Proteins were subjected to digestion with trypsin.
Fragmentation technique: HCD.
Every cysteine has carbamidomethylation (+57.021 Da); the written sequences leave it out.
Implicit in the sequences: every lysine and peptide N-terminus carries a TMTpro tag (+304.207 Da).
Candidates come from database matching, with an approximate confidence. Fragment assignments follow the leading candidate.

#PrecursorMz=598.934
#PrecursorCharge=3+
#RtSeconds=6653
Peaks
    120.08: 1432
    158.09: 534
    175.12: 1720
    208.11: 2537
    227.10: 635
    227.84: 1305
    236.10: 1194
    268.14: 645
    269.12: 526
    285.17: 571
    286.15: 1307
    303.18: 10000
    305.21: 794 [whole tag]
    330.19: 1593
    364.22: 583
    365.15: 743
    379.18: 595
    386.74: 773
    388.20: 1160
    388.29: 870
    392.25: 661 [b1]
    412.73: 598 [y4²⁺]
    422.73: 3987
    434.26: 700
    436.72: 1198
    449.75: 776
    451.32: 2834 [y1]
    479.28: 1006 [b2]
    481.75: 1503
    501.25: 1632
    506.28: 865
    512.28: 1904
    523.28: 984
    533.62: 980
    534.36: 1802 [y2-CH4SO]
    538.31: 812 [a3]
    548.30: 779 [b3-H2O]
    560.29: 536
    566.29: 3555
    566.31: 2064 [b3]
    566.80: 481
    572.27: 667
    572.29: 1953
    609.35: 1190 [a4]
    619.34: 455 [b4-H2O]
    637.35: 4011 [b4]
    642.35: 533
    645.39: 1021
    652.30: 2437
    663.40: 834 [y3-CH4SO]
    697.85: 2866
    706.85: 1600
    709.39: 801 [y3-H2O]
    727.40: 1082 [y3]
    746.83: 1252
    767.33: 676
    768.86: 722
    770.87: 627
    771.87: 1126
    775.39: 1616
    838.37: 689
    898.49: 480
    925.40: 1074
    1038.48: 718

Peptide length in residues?
The peptide is 10 residues long.

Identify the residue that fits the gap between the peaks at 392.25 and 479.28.
That is a gap of 87.03, so it matches serine (S) (residue mass 87.03).

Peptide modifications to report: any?
Yes (phosphorylation on S5, phosphorylation on S6 and oxidation on M9).

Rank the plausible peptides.
SSSAS[+79.9663]S[+79.9663]PEM[+15.9949]K, 98%

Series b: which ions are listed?
b1, b2, b3 and b4.

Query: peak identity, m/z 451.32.
The identity of the m/z 451.32 peak is y1: the last residue (K), charge 1+.

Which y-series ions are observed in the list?
y1, y3 and y4.